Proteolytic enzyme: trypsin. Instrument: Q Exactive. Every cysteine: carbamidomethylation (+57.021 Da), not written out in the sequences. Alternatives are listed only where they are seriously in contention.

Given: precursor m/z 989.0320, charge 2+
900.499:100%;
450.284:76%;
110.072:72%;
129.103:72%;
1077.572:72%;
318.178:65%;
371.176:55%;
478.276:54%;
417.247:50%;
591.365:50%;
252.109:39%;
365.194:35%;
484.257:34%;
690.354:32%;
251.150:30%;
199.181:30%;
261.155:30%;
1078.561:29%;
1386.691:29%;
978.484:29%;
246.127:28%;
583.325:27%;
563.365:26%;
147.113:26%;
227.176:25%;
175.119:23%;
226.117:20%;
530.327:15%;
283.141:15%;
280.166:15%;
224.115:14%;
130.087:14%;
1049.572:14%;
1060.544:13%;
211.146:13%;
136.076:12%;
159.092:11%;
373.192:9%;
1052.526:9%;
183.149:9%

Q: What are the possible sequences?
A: ILNHLGTDNVPICIVGNK
How sure: 99%

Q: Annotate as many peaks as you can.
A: 110.072 -> imm(H), 129.103 -> y1-H2O, 130.087 -> y1-NH3, 147.113 -> y1, 183.149 -> PI-CO internal, 199.181 -> a2, 211.146 -> PI internal, 224.115 -> NH-CO internal, 227.176 -> b2, 251.150 -> HL internal, 252.109 -> NH internal, 261.155 -> y2, 318.178 -> y3, 365.194 -> LNH internal, 371.176 -> PIC internal, 373.192 -> CIV internal, 417.247 -> y4, 450.284 -> a4, 478.276 -> b4, 484.257 -> PICI internal, 530.327 -> y5, 563.365 -> a5, 583.325 -> PICIV internal, 591.365 -> b5, 690.354 -> y6, 900.499 -> y8, 978.484 -> b9, 1049.572 -> a10, 1060.544 -> b10-NH3, 1077.572 -> b10, 1386.691 -> y13

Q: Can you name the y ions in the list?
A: y1, y2, y3, y4, y5, y6, y8 and y13.

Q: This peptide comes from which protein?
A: Rheb small monomeric GTPase RhbA (NCU01444, Q1K4R5), residues 105 to 122.